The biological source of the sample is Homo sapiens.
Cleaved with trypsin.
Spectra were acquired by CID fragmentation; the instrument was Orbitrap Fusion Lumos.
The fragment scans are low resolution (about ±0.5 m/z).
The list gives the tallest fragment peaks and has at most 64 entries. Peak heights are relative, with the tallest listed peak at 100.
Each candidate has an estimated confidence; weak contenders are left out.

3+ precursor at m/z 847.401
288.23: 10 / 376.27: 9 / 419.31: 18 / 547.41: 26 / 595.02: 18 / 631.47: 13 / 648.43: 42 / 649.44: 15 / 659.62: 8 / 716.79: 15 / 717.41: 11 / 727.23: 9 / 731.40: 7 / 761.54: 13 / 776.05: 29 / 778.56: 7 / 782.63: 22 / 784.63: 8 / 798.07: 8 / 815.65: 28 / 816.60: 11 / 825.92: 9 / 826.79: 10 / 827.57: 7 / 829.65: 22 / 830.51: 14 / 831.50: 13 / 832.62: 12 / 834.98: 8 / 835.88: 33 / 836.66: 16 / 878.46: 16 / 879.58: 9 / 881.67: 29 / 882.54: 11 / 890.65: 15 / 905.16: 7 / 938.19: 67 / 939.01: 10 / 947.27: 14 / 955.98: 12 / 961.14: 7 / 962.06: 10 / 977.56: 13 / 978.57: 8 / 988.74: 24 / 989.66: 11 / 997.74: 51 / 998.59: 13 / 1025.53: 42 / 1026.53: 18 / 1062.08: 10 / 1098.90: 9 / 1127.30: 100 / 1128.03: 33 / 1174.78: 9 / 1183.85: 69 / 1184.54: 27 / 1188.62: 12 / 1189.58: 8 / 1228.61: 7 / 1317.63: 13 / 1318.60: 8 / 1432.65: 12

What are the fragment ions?
| m/z | ion |
|---|---|
| 1127.30 | b17 2+ |
| 1183.85 | b18 2+ |
| 938.19 | b14-H2O 2+ |
| 997.74 | b15 2+ |
| 648.43 | y5 |
| 1025.53 | b7 |
| 881.67 | b13-H2O 2+ |
| 547.41 | y4 |
| 988.74 | b15-H2O 2+ |
| 782.63 | b11 2+ |
| 419.31 | y3 |
| 1026.53 | b7 13C |
| 595.02 | b8 2+ |
| 878.46 | b6 |
| 890.65 | b13 2+ |
| 649.44 | y5 13C |
| 716.79 | b10 2+ |
| 947.27 | b14 2+ |
| 1317.63 | b9 |
| 761.54 | y6 |
| 977.56 | y8 |
| 1432.65 | b10 |
| 1188.62 | b8 |
| 288.23 | y2 |
| 879.58 | b6 13C |
| 1174.78 | b18-H2O 2+ |
| 659.62 | b9 2+ |
| 1189.58 | b8 13C |
| 978.57 | y8 13C |
| 1318.60 | b9 13C |
| 731.40 | b5 |

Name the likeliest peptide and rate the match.
[+229.1629]-GIESDFFYEDMESLTQMLR [99%]

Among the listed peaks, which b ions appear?
b5, b6, b7, b8, b9, b10, b11, b13, b14, b15, b17 and b18.

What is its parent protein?
Interferon-related developmental regulator 1 (IFRD1, O00458), residues 299 to 317.

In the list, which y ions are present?
y2, y3, y4, y5, y6 and y8.

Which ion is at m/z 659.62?
The peak at m/z 659.62 is the ion b9 2+, which here means the first 9 residues (GIESDFFYE), charge 2+.